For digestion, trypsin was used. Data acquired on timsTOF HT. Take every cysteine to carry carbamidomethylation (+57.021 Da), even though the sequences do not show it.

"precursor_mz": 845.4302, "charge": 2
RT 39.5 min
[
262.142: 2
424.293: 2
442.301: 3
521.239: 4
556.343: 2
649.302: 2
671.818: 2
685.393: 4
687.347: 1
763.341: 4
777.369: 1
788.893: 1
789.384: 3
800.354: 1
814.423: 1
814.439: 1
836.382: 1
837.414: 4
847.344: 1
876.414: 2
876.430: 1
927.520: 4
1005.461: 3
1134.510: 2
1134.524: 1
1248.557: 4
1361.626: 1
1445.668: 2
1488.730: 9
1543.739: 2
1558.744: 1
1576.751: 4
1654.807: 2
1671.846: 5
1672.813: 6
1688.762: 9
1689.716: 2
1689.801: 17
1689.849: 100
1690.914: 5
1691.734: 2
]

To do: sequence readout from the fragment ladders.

At charge 2+, a precursor m/z of 845.4302 gives a neutral mass of 1688.846 Da.

y ladder as read from the C-terminus, with water plus a proton (19.018) as the base:
y2 262.142: +243.124 = a gap (could be D + K, or R + S, in either order)
y4 521.239: +259.097 = a gap (could be C(+57.02) + V, or M + Q, in either order)
y5 649.302: +128.063 = Q
y6 763.341: +114.039 = N
y7 876.430: +113.089 = L/I
y8 1005.461: +129.031 = E
y9 1134.510: +129.049 = E
y10 1248.557: +114.047 = N
y11 1361.626: +113.069 = L/I
y13 1576.751: +215.125 = a gap (could be K + S, in either order)
Gap from the last y ion to MH+: 113.10 = L/I

Series: b; read from: N-terminus; start: a proton (1.007):
b ion 442.301: +441.294 = an unresolved gap
b ion 556.343: +114.042 = N
b ion 685.393: +129.050 = E
b ion 814.423: +129.030 = E
b ion 927.520: +113.097 = L/I
b ion 1543.739: +616.219 = an unresolved gap
Remaining mass between the last b ion and MH+ - H2O: 128.10 = K

Joining the ladders at b 1543.739 and y 262.142: 115.02 = D

So far the sequence reads L(215.125 Da)LNEELNQ(259.097 Da)DK, with masses in place of the unread parts. Leu and Ile weigh the same, so both are written L.

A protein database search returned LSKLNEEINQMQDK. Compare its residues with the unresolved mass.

- SK: calculated 215.127, observed 215.125
- MQ: calculated 259.099, observed 259.097
Whole peptide: calculated 1688.840 Da, measured 1688.846.

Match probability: 99%
Matched peaks: y2 (262.142); y4 (521.239); y5 (649.302); y6 (763.341); y7 (876.430); y8 (1005.461); y9 (1134.510); y10 (1248.557); y11 (1361.626); y13 (1576.751); y13^2 (788.893); b4 (442.301); b5 (556.343); b6 (685.393); b7 (814.423); b8 (927.520); b13 (1543.739); y13-H2O (1558.744); b4-H2O (424.293); precursor (1689.849)